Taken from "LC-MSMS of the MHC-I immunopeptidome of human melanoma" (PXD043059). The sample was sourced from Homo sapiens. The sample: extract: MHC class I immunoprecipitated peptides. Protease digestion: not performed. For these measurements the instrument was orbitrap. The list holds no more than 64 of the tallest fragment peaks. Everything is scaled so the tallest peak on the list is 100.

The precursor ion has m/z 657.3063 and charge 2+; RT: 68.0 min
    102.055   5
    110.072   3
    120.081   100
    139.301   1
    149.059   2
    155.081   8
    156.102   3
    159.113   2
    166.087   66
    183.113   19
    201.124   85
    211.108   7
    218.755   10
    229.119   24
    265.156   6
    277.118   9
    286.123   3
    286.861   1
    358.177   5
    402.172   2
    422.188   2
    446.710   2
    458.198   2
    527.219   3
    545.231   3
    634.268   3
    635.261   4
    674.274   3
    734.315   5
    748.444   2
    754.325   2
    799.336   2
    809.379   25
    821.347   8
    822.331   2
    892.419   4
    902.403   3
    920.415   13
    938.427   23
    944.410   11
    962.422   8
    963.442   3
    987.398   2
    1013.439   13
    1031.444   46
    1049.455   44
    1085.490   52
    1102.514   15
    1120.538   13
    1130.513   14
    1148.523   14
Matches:
1) EVFEGREDSVF	0.99
Bond coverage: 6 of 10; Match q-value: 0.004; Protein's organism: Homo sapiens
Peak annotations: y1 at 166.087, y2 at 265.156, y7 at 809.379, y8 at 938.427, y9 at 1085.490, b2 at 229.119, b8 at 962.422, b9 at 1049.455, b10 at 1148.523, y8-H2O at 920.415, b2-H2O at 211.108, b3-H2O at 358.177, b8-H2O at 944.410, b9-H2O at 1031.444, b10-H2O at 1130.513, a1 at 102.055, a2 at 201.124, int(FE) at 277.118, int(GRED) at 458.198, Imm-F at 120.081